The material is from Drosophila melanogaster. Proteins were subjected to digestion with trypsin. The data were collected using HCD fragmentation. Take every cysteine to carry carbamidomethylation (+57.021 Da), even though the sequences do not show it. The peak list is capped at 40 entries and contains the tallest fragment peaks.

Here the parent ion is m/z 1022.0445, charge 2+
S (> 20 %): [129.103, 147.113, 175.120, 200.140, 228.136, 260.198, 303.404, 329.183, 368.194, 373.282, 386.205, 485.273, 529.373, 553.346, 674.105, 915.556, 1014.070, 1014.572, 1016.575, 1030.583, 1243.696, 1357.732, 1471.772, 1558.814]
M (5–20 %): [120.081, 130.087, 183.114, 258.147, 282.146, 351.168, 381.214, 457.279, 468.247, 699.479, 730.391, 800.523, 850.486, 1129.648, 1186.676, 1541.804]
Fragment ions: [(129.103, "y(1)-H2O"), (130.087, "y(1)-NH3"), (147.113, "y(1)"), (200.140, "a(2)"), (228.136, "b(2)"), (258.147, "TGV internal"), (260.198, "y(2)"), (329.183, "b(3)"), (368.194, "b(4)-H2O"), (373.282, "y(3)"), (386.205, "b(4)"), (457.279, "a(5)"), (468.247, "b(5)-NH3"), (485.273, "b(5)"), (529.373, "y(5)"), (699.479, "y(7)"), (800.523, "y(8)"), (915.556, "y(9)"), (1030.583, "y(10)"), (1129.648, "y(11)"), (1186.676, "y(12)"), (1243.696, "y(13)"), (1357.732, "y(14)"), (1471.772, "y(15)"), (1558.814, "y(16)")]
Possible sequences:
1. NITGVSNNGGVDDTGLGVLIK (0.99)
Mods: none
Mass error: +4.9 ppm
Matched intensity: 66%
Precursor neutral mass: 2042.074 Da
Order not fixed by the main ion series: N1-I2, G15-L16, G17-V18